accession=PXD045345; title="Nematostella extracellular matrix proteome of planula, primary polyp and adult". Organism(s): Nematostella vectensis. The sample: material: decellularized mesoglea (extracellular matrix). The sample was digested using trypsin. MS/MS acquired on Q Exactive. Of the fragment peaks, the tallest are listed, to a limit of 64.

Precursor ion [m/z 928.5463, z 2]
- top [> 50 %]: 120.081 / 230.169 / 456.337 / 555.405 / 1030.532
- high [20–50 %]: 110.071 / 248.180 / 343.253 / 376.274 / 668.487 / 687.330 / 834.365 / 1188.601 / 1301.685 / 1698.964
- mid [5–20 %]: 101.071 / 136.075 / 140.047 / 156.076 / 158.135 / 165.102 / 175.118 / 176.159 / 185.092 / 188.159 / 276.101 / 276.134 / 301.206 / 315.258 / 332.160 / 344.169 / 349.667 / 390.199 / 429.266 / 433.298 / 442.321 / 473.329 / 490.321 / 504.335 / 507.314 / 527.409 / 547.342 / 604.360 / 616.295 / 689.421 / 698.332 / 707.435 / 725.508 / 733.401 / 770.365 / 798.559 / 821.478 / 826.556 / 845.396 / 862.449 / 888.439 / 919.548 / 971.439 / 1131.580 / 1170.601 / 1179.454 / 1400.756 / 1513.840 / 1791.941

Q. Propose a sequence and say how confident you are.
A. [TMT6plex]-LLVIGTPAEEGGGGK[TMT6plex] (0.99)

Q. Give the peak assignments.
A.
230.17 → whole tag
555.41 → b3
1030.53 → y9
456.34 → b2
343.25 → b1
376.27 → y1
1188.60 → y11
668.49 → b4
1301.69 → y12
826.56 → b6
725.51 → b5
315.26 → a1
604.36 → y5
1400.76 → y13
733.40 → y6
1513.84 → y14
1131.58 → y10
919.55 → precursor-H2O++
433.30 → y2
527.41 → a3
862.45 → y7
798.56 → a6
547.34 → y4
490.32 → y3
1170.60 → y11-H2O

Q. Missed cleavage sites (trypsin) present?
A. None present.

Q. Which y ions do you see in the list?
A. y1, y2, y3, y4, y5, y6, y7, y9, y10, y11, y12, y13 and y14.

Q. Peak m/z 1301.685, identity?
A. m/z 1301.685 = y12; the last 12 residues (IGTPAEEGGGGK), charge 1+.

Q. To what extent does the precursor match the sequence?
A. The computed m/z is 928.5483; the error is therefore -2.2 ppm.